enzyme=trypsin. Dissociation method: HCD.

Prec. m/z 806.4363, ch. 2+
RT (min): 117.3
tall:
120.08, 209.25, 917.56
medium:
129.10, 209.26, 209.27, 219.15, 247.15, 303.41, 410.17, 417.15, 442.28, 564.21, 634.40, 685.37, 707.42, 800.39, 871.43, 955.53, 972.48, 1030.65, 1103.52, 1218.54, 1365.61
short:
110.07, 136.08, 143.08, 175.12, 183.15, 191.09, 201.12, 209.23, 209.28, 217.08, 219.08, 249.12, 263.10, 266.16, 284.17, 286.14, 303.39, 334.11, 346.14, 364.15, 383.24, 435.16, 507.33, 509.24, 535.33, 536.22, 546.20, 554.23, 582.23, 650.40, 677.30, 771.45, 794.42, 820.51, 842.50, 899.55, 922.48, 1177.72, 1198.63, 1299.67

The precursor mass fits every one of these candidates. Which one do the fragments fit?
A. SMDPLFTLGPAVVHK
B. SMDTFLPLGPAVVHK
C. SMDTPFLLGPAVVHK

The peptide is SMDTFLPLGPAVVHK (B). The matched b and y ions number 7 for A, 12 for B and 9 for C.

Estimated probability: 99%
What each peak is: imm. H 110.07, imm. F 120.08, y1-H2O 129.10, a2 191.09, b2 219.08, y2-H2O 266.16, y2 284.17, b3 334.11, internal DTF-H2O 346.14, internal DTF 364.15, y3 383.24, b4-H2O 417.15, b4 435.16, internal PLGPAV 535.33, a5 554.23, b5-H2O 564.21, b5 582.23, y6 650.40, b6-H2O 677.30, y7 707.42, y8 820.51, y9 917.56, y10 1030.65, y11 1177.72
Another precursor seems to contribute: VFFDMTADNEPLGR, 2+, precursor 806.38. Ions: y1 175.12, b2 247.15, y4 442.28, b4 509.24, y6 685.37, y7 800.39, y8 871.43, y9 972.48, y10 1103.52, y11 1218.54, y12 1365.61